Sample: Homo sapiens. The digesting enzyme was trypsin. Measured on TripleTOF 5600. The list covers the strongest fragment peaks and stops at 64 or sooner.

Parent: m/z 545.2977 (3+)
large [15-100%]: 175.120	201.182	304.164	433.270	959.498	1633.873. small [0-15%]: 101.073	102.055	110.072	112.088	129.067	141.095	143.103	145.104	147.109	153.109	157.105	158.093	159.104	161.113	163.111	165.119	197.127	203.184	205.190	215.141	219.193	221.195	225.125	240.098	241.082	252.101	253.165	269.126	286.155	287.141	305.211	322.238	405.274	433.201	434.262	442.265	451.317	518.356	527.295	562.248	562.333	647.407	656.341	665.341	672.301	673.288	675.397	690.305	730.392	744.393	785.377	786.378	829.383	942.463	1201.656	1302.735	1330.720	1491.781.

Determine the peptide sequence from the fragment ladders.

Precursor m/z 545.2977 at 3+ works out to 1632.871 Da neutral mass.

The y-ion series, read from the C-terminus, with a start of 19.018 (water plus a proton):
y1 175.120: +156.102 = R
y2 304.164: +129.044 = E
y3 433.201: +129.037 = E
y4 562.248: +129.047 = E
y5 690.305: +128.057 = Q
y7 959.498: +269.193 = possibly L/I + R
MH+ - last y ion: 674.38 = a gap (residues unknown)

Stepping through the b ions from the N-terminus, beginning from a proton (1.007):
b1 433.270: +432.263 = Q with the terminal +304.21
b3 675.397: +242.127 = possibly E + L/I
b? 1330.720: +655.323 = a gap (residues unknown)
From: last b ion; to: whole peptide (MH+ - H2O); difference: 285.15 = possibly E + R, or V + W

What the steps support is (+304.21)-Q<gap 242.127><gap 269.193>QEEER; they leave the rest open.

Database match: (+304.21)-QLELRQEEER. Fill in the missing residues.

LE accounts for the 242.127 gap (calc. 242.127).
LR accounts for the 269.193 gap (calc. 269.185).
The whole peptide comes to 1632.874 Da, against 1632.871 measured.

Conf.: firm, 99%
Peak identities:
  1633.873 precursor
  175.120 y1
  433.270 b1
  304.164 y2
  959.498 y7
  675.397 b3
  1330.720 b8
  112.088 Imm-R-NH3
  102.055 Imm-E
  158.093 y1-NH3
  305.211 whole tag
  690.305 y5
  562.248 y4
  405.274 a1
  673.288 y5-NH3
  942.463 y7-NH3
  518.356 a2
  1302.735 a8
  829.383 y6-NH3
  730.392 b9²⁺
  433.201 y3
  286.155 y2-H2O
  527.295 internal ELRQ
  672.301 y5-H2O
  647.407 a3